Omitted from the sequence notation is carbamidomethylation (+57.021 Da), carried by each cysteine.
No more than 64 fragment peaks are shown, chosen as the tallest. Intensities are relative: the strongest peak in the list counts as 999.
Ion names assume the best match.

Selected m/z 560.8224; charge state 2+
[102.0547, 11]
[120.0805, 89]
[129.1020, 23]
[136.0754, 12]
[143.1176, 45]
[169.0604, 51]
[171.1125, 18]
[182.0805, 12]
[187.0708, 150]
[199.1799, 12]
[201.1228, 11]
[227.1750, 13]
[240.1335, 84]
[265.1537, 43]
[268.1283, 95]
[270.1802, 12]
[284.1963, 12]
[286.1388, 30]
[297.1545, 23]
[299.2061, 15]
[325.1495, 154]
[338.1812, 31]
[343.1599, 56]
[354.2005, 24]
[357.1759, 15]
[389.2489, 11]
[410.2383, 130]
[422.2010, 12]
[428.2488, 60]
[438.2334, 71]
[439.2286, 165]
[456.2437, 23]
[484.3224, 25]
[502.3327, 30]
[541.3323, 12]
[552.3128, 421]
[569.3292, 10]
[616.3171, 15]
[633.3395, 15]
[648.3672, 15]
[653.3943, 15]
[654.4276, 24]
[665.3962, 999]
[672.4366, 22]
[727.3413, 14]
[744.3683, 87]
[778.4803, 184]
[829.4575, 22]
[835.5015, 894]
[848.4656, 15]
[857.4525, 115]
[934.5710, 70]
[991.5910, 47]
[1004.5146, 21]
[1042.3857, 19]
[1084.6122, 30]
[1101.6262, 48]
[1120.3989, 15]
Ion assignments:
| m/z | ion |
|---|---|
| 665.3962 | y5 |
| 835.5015 | y7 |
| 552.3128 | y4 |
| 778.4803 | y6 |
| 439.2286 | y3 |
| 325.1495 | b4-H2O |
| 187.0708 | b2 |
| 268.1283 | b3-H2O |
| 438.2334 | b5-H2O |
| 934.5710 | y8 |
| 428.2488 | a5 |
| 343.1599 | b4 |
| 169.0604 | b2-H2O |
| 991.5910 | y9 |
| 143.1176 | int(GI-CO) |
| 338.1812 | y2 |
| 286.1388 | b3 |
| 484.3224 | int(LLTR) |
| 456.2437 | b5 |
| 171.1125 | int(GI) |
| 648.3672 | y5-NH3 |
| 227.1750 | int(IL) |
| 541.3323 | a6 |
| 284.1963 | int(GIL) |
| 199.1799 | int(IL-CO) |
| 270.1802 | int(VGI) |
| 136.0754 | Y immonium |
| 422.2010 | y3-NH3 |
| 182.0805 | y1 |
| 102.0547 | a1 |
| 569.3292 | b6 |
Likeliest peptide: EGVGILLTRY [0.99]
Modified residues: none | Chemical formula: C51H85N13O15 | Mass error: +1.3 ppm | Bonds covered: 9 of 9 | Precursor neutral mass: 1119.630 Da | Stretches of unproven order: none

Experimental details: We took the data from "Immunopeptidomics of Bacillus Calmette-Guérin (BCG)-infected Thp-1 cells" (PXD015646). PMA-differentiated THP-1 cells infected with BCG-GFP; lysis, immunoprecipitation with W6/32 (HLA class I), acid elution, RP-HPLC cleanup into two pooled fractions (odd/even); nanoLC-MS/MS on Orbitrap Fusion Lumos, HCD, searched with no enzyme specificity. Conditions of this sample: organism: Homo sapiens infected with Mycobacterium bovis BCG; strain: THP-1; material: macrophage-like cells (PMA-differentiated); treatment: infection with BCG-GFP; extract: HLA class I-bound peptides (W6/32 immunoprecipitation); fraction: pooled odd HPLC fractions. Peptides analyzed as is, no protease digest. What were the spectra measured on? Orbitrap Fusion Lumos.